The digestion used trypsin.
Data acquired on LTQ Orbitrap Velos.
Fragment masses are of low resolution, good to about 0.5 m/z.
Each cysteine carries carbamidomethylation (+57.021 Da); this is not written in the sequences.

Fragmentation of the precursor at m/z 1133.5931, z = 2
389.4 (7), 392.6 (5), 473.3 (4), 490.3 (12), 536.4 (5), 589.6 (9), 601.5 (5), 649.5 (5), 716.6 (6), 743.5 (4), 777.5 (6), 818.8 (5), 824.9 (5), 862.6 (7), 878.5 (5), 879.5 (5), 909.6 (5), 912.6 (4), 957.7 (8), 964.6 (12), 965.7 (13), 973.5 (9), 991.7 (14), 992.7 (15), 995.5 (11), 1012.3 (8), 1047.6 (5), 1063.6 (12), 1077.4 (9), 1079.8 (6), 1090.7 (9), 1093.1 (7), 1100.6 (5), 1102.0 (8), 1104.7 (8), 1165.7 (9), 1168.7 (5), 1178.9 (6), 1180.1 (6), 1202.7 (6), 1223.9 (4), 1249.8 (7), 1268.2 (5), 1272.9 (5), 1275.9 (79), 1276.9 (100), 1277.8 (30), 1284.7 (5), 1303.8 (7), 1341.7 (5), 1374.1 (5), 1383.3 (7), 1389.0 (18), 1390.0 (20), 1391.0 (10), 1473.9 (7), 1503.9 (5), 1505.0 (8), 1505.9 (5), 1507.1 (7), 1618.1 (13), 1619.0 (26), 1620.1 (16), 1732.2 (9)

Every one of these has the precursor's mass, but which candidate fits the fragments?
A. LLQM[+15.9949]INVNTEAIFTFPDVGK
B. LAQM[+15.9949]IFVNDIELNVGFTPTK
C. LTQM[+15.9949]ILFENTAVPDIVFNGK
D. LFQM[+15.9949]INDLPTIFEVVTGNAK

Option: D; peptide: LFQM[+15.9949]INDLPTIFEVVTGNAK. The counts of b and y ions that match are 3 for A, 1 for B, 4 for C and 14 for D.

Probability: 99%
Matched peaks:
ion	m/z
y5-NH3	473.3
y5	490.3
b4	536.4
y6	589.6
b5	649.5
b7	878.5
y9	964.6
b8-H2O	973.5
b8	991.7
y19++	1077.4
y11	1178.9
y11 isotope	1180.1
y12	1275.9
b11-H2O	1284.7
y13	1389.0
y14	1503.9
y15	1618.1